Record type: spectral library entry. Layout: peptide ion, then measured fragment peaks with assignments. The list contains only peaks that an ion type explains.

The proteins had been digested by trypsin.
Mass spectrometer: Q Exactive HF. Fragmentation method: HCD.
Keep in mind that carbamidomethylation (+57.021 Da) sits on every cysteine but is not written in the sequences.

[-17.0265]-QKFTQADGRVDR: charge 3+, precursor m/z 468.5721
101.072	2	immonium Q
112.087	2	immonium R-NH3
120.081	18	immonium F
129.114	2	immonium R
175.119	30	y1
221.128	3	int(FT-CO)
222.123	19	b2-H2O
223.109	3	b2-NH3
240.134	42	b2
249.122	2	int(FT)
290.147	2	y2
301.672	100	y5^2
359.210	6	a3
369.193	14	b3-H2O
387.203	19	b3
389.212	3	y3
394.704	16	y7^2
428.226	3	int(DGRV)
449.731	3	y8-H2O^2
450.223	9	y8-NH3^2
458.733	30	y8^2
462.568	6	p-H2O^3
462.896	3	p-NH3^3
470.239	3	b4-H2O
488.251	6	b4
500.253	3	y9-H2O^2
500.751	3	y9-H2O^2 iso1
509.257	76	y9^2
573.788	5	y10-H2O^2
574.283	6	y10-NH3^2
582.791	78	y10^2
585.314	2	y5-NH3
616.308	2	b5
771.381	3	y7-NH3
802.372	3	b7
Reliability: very strong

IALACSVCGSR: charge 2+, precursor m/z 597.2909
133.043	9	immonium C(cam)
157.134	49	a2
175.119	6	y1
185.128	100	b2
204.081	1	int(AC-CO)
232.074	2	int(AC)
256.166	10	int(ALA)
298.212	42	b3
319.173	12	y3
341.256	5	a4
345.158	8	int(LAC)
369.249	7	b4
404.170	2	y7-H2O^2
413.170	15	y7^2
416.195	6	int(ALAC)
448.691	2	y8^2
462.178	2	y4-NH3
479.203	25	y4
505.232	6	y9^2
578.272	14	y5
647.291	2	y6-H2O
665.304	52	y6
825.335	84	y7
896.370	84	y8
1009.455	38	y9
1080.491	20	y10
Reliability: very strong

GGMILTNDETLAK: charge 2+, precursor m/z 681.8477
104.053	60	immonium M
129.102	13	y1-H2O
130.088	7	y1-NH3
147.113	31	y1
218.149	9	y2
246.091	95	b3
331.179	32	a4
359.175	59	b4
790.381	10	y7
891.441	85	y8
1004.523	100	y9
1117.622	12	y10
Reliability: very strong

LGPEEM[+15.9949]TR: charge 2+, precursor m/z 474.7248
127.087	9	int(GP-CO)
143.118	6	a2
155.081	9	int(GP)
171.113	8	b2
175.119	5	y1
199.107	8	int(PE-CO)
227.102	10	int(PE)
250.154	1	b3-H2O
276.166	4	y2
284.124	2	int(GPE)
357.674	15	y6-CH4SO^2
359.203	2	y3-CH4SO
380.667	7	y6-H2O^2
389.673	100	y6^2
409.180	3	y7-H2O^2
418.183	22	y7^2
423.201	7	y3
488.246	8	y4-CH4SO
552.245	24	y4
617.291	7	y5-CH4SO
663.282	4	y5-H2O
681.286	25	y5
714.341	8	y6-CH4SO
771.361	11	y7-CH4SO
778.341	13	y6
835.360	21	y7
Reliability: very strong